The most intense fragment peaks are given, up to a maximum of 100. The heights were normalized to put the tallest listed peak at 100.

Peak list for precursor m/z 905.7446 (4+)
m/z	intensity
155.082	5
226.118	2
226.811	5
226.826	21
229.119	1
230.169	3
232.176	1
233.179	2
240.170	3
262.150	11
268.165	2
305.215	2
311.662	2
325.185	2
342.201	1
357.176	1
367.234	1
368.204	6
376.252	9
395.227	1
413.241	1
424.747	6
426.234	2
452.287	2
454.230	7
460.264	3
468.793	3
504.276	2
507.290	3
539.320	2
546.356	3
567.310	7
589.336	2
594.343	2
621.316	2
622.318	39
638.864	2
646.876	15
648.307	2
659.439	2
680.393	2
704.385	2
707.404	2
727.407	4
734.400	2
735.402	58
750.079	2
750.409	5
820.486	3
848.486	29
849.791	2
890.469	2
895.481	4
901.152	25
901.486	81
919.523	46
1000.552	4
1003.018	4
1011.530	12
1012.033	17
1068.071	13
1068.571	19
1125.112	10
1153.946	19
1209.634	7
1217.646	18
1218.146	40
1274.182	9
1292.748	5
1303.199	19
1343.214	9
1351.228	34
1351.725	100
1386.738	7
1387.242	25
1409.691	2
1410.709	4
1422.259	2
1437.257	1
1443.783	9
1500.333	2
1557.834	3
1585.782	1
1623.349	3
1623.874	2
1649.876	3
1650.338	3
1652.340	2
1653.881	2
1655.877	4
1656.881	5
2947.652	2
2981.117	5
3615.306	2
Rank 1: [TMTpro]-AMDLLAPGIGEIIGGSQREDNLEK[TMTpro]LESR
Estimated probability: 0.99
Competing matches: -
Modifications: a TMTpro tag on the N-terminus and a TMTpro tag on K24; Monoisotopic mass: 3618.9536 Da; Mass error: -1.2 ppm; Intensity explained: 72%; Bonds covered: 16 of 27; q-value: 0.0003; Organism: Bdellovibrio bacteriovorus; Measured neutral mass: 3618.949 Da
Peak labels: 262.150 y2, 504.276 y4, 468.793 y5++, 1292.748 y8, 646.876 y8++, 704.385 y9++, 1011.530 y15++, 1068.071 y16++, 750.079 y17+++, 1217.646 y19++, 1274.182 y20++, 849.791 y20+++, 1351.228 y22++, 901.152 y22+++, 1386.738 y23++, 376.252 b1, 507.290 b2, 622.318 b3, 735.402 b4, 848.486 b5, 919.523 b6, 1003.018 y15-NH3++, 707.404 a4, 820.486 a5, 901.486 p-NH3++++, 155.082 PG internal, 226.118 APG internal, 229.119 DL internal, 268.165 PGI internal, 325.185 PGIG internal, 342.201 DLL internal, 357.176 NLE internal, 413.241 DLLA internal, 454.230 PGIGE internal, 567.310 PGIGEI internal, 305.215 whole tag, 1012.033 y15++ iso1, 1068.571 y16++ iso1, 1218.146 y19++ iso1, 1351.725 y22++ iso1

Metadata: Species of origin: Bdellovibrio bacteriovorus HD100. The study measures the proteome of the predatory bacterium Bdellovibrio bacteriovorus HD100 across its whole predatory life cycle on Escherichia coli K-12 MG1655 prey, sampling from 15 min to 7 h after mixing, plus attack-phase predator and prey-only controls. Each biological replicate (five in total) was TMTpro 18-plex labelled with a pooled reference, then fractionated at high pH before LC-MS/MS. The sample: strain: HD100 and K-12 MG1655; material: cell pellet; genotype: wild type; medium: Ca/HEPES buffer. Proteolytic enzyme: trypsin. MS instrument: Orbitrap Fusion Lumos.